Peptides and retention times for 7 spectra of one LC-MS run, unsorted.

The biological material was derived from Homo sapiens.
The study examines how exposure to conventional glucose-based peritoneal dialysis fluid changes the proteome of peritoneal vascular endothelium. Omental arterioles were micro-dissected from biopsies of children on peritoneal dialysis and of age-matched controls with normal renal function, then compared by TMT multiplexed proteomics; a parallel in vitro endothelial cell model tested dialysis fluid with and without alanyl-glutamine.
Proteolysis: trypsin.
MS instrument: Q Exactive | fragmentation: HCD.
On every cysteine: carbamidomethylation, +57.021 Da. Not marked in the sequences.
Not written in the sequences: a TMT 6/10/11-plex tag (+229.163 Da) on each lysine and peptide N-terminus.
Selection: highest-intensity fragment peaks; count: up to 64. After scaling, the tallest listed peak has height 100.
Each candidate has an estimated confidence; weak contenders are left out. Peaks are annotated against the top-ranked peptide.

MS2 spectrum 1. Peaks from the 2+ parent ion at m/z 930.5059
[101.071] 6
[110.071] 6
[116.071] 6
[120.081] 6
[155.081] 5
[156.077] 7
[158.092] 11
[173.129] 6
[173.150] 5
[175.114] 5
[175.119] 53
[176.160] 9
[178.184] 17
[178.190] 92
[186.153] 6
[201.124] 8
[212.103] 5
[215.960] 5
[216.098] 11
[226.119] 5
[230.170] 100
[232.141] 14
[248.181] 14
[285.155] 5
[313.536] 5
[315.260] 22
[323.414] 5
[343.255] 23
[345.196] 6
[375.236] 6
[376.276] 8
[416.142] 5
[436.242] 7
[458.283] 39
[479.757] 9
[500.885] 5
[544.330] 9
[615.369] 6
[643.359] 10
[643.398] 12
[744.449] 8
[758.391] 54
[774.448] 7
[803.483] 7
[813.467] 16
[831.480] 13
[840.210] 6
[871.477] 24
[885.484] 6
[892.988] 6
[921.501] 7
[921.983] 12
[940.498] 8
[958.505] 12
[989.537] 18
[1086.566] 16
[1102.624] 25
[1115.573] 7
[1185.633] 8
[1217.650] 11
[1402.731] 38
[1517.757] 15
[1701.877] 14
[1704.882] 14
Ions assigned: 230.170 = tag ion | 758.391 = b5 | 175.119 = y1 | 458.283 = b2 | 1402.731 = y13 | 1102.624 = y10 | 871.477 = b6 | 343.255 = b1 | 315.260 = a1 | 989.537 = y9 | 1086.566 = b8 | 1517.757 = y14 | 958.505 = b7 | 216.098 = int(SQ) | 1217.650 = y11 | 158.092 = y1-NH3 | 643.359 = b4 | 940.498 = b7-H2O | 1185.633 = b9 | 201.124 = int(IS) | 921.501 = precursor-H2O 2+ | 774.448 = y7 | 615.369 = a4 | 375.236 = y3 | 101.071 = imm. Q | 885.484 = y8-NH3 | 173.129 = int(IS-CO) | 416.142 = int(DGQD)
Leading candidate: IDGQDISQVTQASLR (99%)
Retention time: 76.3 min

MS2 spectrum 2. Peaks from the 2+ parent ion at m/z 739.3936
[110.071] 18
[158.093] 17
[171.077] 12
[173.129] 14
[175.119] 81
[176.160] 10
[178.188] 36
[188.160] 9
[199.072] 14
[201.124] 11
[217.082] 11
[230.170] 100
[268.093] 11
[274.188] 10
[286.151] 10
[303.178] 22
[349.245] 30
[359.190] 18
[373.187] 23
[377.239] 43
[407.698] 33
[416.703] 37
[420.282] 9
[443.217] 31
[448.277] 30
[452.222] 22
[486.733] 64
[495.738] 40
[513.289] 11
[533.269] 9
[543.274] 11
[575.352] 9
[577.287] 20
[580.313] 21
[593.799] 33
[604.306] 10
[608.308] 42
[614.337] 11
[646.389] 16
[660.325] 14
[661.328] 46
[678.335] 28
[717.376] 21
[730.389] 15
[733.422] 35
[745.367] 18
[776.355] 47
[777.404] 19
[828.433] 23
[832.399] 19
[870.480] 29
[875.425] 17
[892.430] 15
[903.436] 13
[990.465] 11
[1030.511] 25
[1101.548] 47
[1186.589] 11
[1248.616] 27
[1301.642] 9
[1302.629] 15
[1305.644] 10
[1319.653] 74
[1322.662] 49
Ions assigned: 230.170 = tag ion | 175.119 = y1 | 486.733 = b7-H2O 2+ | 1101.548 = y10 | 377.239 = b1 | 608.308 = b3 | 495.738 = b7 2+ | 416.703 = b5 2+ | 733.422 = y7 | 593.799 = b9-H2O 2+ | 407.698 = b5-H2O 2+ | 443.217 = b6-H2O 2+ | 349.245 = a1 | 448.277 = b2 | 870.480 = y8 | 1030.511 = y9 | 452.222 = b6 2+ | 717.376 = a4 | 580.313 = a3 | 832.399 = b5 | 745.367 = b4 | 110.071 = imm. H | 158.093 = y1-NH3 | 646.389 = y6 | 730.389 = precursor-H2O 2+ | 173.129 = int(SL-CO) | 903.436 = b6 | 543.274 = b8-H2O 2+ | 990.465 = b7 | 1186.589 = b9-H2O | 201.124 = int(SL) | 274.188 = y2 | 575.352 = y5 | 420.282 = a2
Leading candidate: FACHSASLTVR (99%)
Retention time: 53.2 min

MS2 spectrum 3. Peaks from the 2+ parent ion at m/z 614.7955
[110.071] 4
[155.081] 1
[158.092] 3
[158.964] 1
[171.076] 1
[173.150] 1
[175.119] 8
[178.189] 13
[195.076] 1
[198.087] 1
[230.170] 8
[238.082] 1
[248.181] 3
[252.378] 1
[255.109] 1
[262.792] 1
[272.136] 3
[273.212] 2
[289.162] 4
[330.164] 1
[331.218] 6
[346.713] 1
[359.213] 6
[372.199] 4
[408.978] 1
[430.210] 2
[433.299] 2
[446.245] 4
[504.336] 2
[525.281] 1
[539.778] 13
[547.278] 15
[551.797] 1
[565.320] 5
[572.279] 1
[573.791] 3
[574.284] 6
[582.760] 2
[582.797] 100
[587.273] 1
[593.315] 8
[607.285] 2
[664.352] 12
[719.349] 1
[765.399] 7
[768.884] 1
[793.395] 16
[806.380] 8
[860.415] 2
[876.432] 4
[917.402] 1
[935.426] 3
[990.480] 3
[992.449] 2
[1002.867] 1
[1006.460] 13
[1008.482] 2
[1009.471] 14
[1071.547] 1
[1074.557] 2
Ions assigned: 582.797 = precursor-CH4SO 2+ | 793.395 = b5 | 664.352 = b4 | 230.170 = tag ion | 593.315 = b3 | 175.119 = y1 | 806.380 = y7-CH4SO | 765.399 = a5 | 359.213 = b1 | 331.218 = a1 | 565.320 = a3 | 372.199 = y3-CH4SO | 446.245 = b2 | 876.432 = b6-CH4SO | 289.162 = y2 | 272.136 = y2-NH3 | 990.480 = b7-CH4SO | 158.092 = y1-NH3 | 572.279 = y5-CH4SO | 719.349 = y6-CH4SO
Leading candidate: ESFAEM[Oxidation]NR (99%)
Retention time: 37.8 min

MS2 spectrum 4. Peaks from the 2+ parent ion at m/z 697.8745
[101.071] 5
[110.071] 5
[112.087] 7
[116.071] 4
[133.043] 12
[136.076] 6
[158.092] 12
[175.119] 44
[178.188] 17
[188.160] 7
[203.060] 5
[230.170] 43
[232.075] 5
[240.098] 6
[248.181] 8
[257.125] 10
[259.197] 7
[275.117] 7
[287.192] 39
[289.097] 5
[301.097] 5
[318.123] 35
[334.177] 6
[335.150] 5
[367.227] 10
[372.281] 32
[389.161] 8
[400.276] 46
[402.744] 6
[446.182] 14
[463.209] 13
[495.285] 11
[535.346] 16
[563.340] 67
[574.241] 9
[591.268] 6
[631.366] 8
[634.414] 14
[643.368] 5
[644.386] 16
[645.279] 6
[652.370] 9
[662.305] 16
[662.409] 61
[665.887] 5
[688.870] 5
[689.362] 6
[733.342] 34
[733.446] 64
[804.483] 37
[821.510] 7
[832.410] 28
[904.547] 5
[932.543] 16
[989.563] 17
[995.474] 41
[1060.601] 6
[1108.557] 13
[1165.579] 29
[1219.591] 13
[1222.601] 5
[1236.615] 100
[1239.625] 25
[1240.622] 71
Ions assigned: 563.340 = b3 | 733.446 = b5 | 662.409 = b4 | 400.276 = b2 | 175.119 = y1 | 230.170 = tag ion | 995.474 = y9 | 287.192 = b1 | 804.483 = b6 | 318.123 = y2-NH3 | 733.342 = y7 | 372.281 = a2 | 832.410 = y8 | 989.563 = b8 | 662.305 = y6 | 535.346 = a3 | 932.543 = b7 | 446.182 = y4-NH3 | 634.414 = a4 | 1108.557 = y10 | 463.209 = y4 | 133.043 = imm. C(cam) | 158.092 = y1-NH3 | 257.125 = int(AQG) | 574.241 = y5-NH3 | 389.161 = y3-NH3 | 112.087 = imm. R-NH3 | 259.197 = a1 | 1060.601 = b9 | 136.076 = imm. Y | 591.268 = y5 | 334.177 = int(YVA) | 689.362 = precursor-NH3 2+ | 645.279 = y6-NH3 | 232.075 = int(AC) | 289.097 = int(GAC) | 335.150 = y2 | 101.071 = imm. Q | 904.547 = a7 | 688.870 = precursor-H2O 2+
Leading candidate: GLYVAAQGACR (99%)
Retention time: 56.1 min

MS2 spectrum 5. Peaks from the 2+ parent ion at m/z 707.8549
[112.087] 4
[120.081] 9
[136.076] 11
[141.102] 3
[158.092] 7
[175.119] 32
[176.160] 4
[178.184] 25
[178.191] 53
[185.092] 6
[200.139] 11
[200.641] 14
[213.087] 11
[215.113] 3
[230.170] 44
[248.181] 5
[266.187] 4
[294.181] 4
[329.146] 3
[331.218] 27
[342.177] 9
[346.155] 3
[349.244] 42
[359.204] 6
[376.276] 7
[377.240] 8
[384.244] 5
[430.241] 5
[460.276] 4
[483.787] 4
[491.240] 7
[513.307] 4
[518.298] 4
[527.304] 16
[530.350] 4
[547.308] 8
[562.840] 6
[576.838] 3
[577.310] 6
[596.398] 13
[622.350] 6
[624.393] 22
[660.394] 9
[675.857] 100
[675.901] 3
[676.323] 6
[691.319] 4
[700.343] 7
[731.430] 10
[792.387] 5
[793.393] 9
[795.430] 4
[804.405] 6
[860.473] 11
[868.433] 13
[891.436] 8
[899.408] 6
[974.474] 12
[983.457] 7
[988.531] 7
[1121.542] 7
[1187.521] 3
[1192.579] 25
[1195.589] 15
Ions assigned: 675.857 = precursor-CH4SO 2+ | 230.170 = tag ion | 349.244 = a1 | 175.119 = y1 | 974.474 = y9-CH4SO | 860.473 = b6-CH4SO | 731.430 = b5-CH4SO | 120.081 = imm. F | 660.394 = b4-CH4SO | 891.436 = y8 | 547.308 = b3-CH4SO | 377.240 = b1 | 988.531 = b7-CH4SO | 158.092 = y1-NH3 | 491.240 = y4 | 804.405 = y7 | 795.430 = b5 | 112.087 = imm. R-NH3 | 460.276 = b2-CH4SO | 691.319 = y6 | 346.155 = y3-NH3 | 215.113 = y2-NH3
Leading candidate: FM[Oxidation]SIAEQMGR (99%)
Retention time: 74.7 min

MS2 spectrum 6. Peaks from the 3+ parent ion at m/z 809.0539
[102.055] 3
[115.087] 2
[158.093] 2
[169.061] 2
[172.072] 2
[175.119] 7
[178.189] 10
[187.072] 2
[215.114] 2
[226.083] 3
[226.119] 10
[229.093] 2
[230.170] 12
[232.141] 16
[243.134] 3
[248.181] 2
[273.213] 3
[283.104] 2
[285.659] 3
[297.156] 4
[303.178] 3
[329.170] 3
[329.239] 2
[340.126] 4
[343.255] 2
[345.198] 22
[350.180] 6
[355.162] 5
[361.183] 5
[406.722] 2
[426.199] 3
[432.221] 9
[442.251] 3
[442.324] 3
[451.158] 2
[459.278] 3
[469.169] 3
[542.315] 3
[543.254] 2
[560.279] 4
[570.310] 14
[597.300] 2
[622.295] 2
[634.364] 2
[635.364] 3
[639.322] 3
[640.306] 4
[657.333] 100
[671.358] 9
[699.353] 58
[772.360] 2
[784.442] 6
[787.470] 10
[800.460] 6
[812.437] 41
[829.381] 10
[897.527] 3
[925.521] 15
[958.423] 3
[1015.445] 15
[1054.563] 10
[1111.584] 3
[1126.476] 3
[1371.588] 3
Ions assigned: 657.333 = y6 | 699.353 = b4 | 812.437 = b5 | 345.198 = b1 | 232.141 = y2 | 1015.445 = y10 | 925.521 = b6 | 570.310 = b3 | 230.170 = tag ion | 226.119 = int(PQ) | 829.381 = y8 | 1054.563 = b7 | 671.358 = a4 | 432.221 = y4 | 175.119 = y1 | 784.442 = a5 | 361.183 = y3 | 355.162 = int(PQE) | 640.306 = y6-NH3 | 297.156 = int(PQA) | 560.279 = y5 | 542.315 = a3 | 1111.584 = b8 | 958.423 = y9 | 426.199 = int(PQAE) | 1371.588 = y14 | 329.170 = y6 2+ | 1126.476 = y11-NH3 | 897.527 = a6 | 102.055 = imm. E | 243.134 = int(EL) | 639.322 = y6-H2O | 442.251 = b2 | 158.093 = y1-NH3 | 172.072 = int(GN) | 215.114 = y2-NH3 | 772.360 = y7 | 187.072 = int(EG) | 169.061 = int(EG-H2O) | 229.093 = int(GGN) | 543.254 = y5-NH3
Leading candidate: DPQELLEGGNQGEGDPQAEGR (99%)
Retention time: 66.8 min

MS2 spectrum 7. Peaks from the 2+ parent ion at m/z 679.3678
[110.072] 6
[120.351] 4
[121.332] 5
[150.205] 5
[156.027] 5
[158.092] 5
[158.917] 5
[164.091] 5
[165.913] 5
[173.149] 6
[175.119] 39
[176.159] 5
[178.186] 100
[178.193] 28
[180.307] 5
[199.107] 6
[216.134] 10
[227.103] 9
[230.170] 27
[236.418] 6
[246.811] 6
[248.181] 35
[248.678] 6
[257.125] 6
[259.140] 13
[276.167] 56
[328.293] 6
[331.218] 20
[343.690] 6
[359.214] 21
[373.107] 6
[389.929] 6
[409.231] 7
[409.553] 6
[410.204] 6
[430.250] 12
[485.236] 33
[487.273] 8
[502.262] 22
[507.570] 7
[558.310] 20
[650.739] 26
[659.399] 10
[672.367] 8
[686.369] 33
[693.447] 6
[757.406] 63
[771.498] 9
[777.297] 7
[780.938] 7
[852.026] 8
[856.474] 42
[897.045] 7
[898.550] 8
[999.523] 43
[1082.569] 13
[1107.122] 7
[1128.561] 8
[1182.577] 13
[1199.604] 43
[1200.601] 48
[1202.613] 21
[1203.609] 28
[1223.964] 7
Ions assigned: 757.406 = b6 | 276.167 = y2 | 999.523 = y10 | 856.474 = b7 | 175.119 = y1 | 686.369 = b5 | 485.236 = y4-NH3 | 230.170 = tag ion | 502.262 = y4 | 359.214 = b1 | 331.218 = a1 | 558.310 = b4 | 259.140 = y2-NH3 | 1082.569 = b9 | 430.250 = b2 | 227.103 = int(PE) | 672.367 = y6 | 487.273 = b3 | 199.107 = int(PE-CO) | 257.125 = int(GAQ) | 158.092 = y1-NH3
Leading candidate: EAGAQAVPETR (99%)
Retention time: 33.7 min